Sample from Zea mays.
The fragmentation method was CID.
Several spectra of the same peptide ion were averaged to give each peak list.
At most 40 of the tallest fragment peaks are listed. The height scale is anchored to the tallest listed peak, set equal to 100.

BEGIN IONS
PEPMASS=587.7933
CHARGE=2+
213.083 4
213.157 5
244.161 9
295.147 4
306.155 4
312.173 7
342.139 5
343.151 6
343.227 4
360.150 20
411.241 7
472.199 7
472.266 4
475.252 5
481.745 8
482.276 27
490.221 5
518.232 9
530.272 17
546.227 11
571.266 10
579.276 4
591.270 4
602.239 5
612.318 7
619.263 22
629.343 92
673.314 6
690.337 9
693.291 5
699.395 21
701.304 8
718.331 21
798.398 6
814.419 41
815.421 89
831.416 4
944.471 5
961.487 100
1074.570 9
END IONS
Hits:
- DPFWFAVHR 0.99
Molecular formula: C58H75N15O12; Bonds covered: 7 of 8; Order not shown by the fragments: H8-R9
Matched peaks: 213.08 b2, 295.15 y2-NH3, 312.17 y2, 342.14 b3-H2O, 360.15 b3, 411.24 y3, 481.75 y7++, 482.28 y4, 518.23 a4, 530.27 y8++, 546.23 b4, 579.28 p-NH3++, 612.32 y5-NH3, 629.34 y5, 693.29 b5, 798.40 y6-NH3, 815.42 y6